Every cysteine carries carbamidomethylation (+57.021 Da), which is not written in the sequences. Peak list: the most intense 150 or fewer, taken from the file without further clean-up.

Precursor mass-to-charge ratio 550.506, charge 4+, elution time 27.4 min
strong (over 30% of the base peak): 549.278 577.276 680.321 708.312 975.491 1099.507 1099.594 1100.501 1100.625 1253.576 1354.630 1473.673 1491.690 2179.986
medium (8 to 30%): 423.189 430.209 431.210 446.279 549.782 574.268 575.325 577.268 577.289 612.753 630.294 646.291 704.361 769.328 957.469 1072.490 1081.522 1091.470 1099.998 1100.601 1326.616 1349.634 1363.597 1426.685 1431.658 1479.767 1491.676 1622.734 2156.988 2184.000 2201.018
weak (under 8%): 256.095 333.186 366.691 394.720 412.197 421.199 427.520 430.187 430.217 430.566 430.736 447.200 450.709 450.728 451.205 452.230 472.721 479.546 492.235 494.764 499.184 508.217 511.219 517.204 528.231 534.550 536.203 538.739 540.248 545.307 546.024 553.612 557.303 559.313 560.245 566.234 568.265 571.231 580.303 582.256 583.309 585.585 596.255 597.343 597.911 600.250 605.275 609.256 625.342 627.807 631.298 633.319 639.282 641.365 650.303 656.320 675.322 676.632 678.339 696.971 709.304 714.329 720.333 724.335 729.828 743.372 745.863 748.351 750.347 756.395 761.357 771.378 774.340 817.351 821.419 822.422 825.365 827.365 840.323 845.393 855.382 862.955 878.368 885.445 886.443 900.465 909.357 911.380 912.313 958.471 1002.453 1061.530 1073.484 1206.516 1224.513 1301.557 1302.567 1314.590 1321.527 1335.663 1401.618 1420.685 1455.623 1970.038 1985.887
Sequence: RGESFMHTYDDREELASR - 0.99
Modifications: none
Explained intensity: 45%
Bond coverage: 12 of 17
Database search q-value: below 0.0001
Neutral mass: 2197.995 Da
What each peak is: y3 at 333.186 | b4-H2O at 412.197 | b7^2 at 423.189 | b4 at 430.209 | y7^2 at 430.736 | y4 at 446.279 | internal HTYD at 517.204 | a5 at 549.278 | y5-H2O at 557.303 | b5-NH3 at 560.245 | y5 at 575.325 | b5 at 577.276 | b10^2 at 612.753 | a6 at 680.321 | y6 at 704.361 | b6 at 708.312 | b7-H2O at 827.365 | b7 at 845.393 | y8-H2O at 957.469 | y8-H2O+i at 958.471 | y8 at 975.491 | y9-H2O at 1072.490 | b9-H2O at 1091.470 | p^2 at 1099.998 | p^2+i at 1100.501 | b10-H2O at 1206.516 | b10 at 1224.513 | y10 at 1253.576 | b11-H2O at 1321.527 | y11 at 1354.630 | y12-H2O at 1473.673 | y12 at 1491.676 | y13 at 1622.734 | y16 at 1985.887

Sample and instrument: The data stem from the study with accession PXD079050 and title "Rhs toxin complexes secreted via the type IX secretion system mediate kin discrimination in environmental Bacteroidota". Source species: Chryseobacterium nematophagum. Protein digestion was performed with trypsin. Acquisition was done on timsTOF HT.